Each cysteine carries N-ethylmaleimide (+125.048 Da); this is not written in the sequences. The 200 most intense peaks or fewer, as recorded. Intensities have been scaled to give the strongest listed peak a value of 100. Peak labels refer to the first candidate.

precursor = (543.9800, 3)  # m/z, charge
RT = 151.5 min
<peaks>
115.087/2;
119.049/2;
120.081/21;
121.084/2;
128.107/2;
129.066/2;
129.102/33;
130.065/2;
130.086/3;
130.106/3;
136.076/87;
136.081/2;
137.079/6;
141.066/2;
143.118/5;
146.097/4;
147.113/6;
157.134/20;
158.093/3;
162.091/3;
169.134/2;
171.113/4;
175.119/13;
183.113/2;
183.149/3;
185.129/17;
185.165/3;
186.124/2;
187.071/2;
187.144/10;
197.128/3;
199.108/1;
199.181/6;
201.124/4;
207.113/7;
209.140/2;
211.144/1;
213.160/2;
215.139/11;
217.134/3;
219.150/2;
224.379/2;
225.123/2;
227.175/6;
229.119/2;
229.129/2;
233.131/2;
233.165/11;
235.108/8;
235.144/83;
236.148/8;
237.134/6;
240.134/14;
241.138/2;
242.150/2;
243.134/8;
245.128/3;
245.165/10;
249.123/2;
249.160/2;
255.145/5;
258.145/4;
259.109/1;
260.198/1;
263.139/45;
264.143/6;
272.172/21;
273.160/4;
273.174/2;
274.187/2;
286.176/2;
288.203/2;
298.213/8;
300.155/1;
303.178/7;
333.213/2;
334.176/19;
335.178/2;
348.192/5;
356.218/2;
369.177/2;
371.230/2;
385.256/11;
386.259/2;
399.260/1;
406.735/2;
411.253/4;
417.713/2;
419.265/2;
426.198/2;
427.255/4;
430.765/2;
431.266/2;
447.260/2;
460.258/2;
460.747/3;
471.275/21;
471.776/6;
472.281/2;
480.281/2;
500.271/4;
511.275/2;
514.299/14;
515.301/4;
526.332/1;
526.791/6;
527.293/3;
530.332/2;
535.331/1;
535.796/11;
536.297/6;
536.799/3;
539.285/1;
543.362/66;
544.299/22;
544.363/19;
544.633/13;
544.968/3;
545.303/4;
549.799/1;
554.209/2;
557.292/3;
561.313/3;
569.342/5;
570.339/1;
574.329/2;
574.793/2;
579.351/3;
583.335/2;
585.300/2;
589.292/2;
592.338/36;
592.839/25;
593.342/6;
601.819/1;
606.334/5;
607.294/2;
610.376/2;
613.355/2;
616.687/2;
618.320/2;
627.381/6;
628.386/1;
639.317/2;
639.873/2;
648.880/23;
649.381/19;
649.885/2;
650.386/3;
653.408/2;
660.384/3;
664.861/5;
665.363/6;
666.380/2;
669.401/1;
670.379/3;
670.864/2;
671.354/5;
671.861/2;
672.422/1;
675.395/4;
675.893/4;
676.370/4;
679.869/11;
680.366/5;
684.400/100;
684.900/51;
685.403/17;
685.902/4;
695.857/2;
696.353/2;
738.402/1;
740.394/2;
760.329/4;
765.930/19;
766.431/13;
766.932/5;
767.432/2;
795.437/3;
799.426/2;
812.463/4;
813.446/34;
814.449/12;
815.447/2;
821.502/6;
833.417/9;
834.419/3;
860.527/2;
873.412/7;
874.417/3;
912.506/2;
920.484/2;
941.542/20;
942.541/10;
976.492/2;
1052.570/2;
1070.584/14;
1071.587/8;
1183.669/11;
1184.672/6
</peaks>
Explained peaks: 175.119 [y1 +R]; 272.172 [y2 +P]; 385.256 [y3 +I]; 514.299 [y4 +E]; 627.381 [y5 +I]; 684.400 [y6 +G]; 813.446 [y7 +E]; 941.542 [y8 +K]; 471.275 [y8++]; 1070.584 [y9 +E]; 535.796 [y9++]; 1183.669 [y10 +L]; 592.338 [y10++]; 648.880 [y11++ +I]; 765.930 [y13++ +YA]; 263.139 [b2 +VY]; 334.176 [b3 +A]; 447.260 [b4 +I]; 158.093 [y1-NH3]; 255.145 [y2-NH3]; 795.437 [y7-H2O]; 1052.570 [y9-H2O]; 526.791 [y9-H2O++]; 583.335 [y10-H2O++]; 639.873 [y11-H2O++]; 675.395 [y12-H2O++]; 245.128 [b2-H2O]; 235.144 [a2]; 419.265 [a4]; 143.118 [int GI-CO]; 157.134 [int AI-CO]; 171.113 [int GI]; 183.149 [int IP-CO]; 185.129 [int AI]; 187.071 [int EG]; 199.181 [int IL-CO]; 207.113 [int YA-CO]; 211.144 [int IP]; 215.139 [int LE-CO]; 225.123 [int LE-H2O]; 227.175 [int IL]; 235.108 [int YA]; 240.134 [int EK-H2O]; 243.134 [int LE]; 258.145 [int EK]; 298.213 [int AIL]; 300.155 [int EGI]; 348.192 [int YAI]; 356.218 [int ILE]; 371.230 [int LEK]; 427.255 [int AILE]; 500.271 [int LEKE]; 136.076 [imm Y]; 137.079 [imm Y M+1]; 236.148 [a2 M+1]; 241.138 [int EK-H2O M+1]; 264.143 [b2 M+1]; 273.174 [y2 M+1]; 335.178 [b3 M+1]; 386.259 [y3 M+1]; 471.776 [y8++ M+1]; 472.281 [y8++ M+2]; 515.301 [y4 M+1]; 527.293 [y9-H2O++ M+1]; 536.297 [y9++ M+1]; 536.799 [y9++ M+2]; 592.839 [y10++ M+1]; 593.342 [y10++ M+2]; 628.386 [y5 M+1]; 649.381 [y11++ M+1]; 649.885 [y11++ M+2]; 650.386 [y11++ M+3]; 675.893 [y12-H2O++ M+1]; 685.403 [y6 M+1]; 766.431 [y13++ M+1]; 766.932 [y13++ M+2]; 767.432 [y13++ M+3]; 814.449 [y7 M+1]; 815.447 [y7 M+2]; 942.541 [y8 M+1]; 1071.587 [y9 M+1]; 1184.672 [y10 M+1]
Matches:
1) VYAILEKEGIEIPR, probability 0.99
PTMs: none
Precursor mass error: +2.7 ppm
Intensity explained: 64%
Species: Drosophila melanogaster

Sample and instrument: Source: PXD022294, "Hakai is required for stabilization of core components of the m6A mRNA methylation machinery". The sample under study is from Drosophila melanogaster. The sample: strain: S2R+; material: cells; genotype: control knockdown (lacZ dsRNA). The protease here was trypsin. Instrument: Q Exactive Plus, HCD.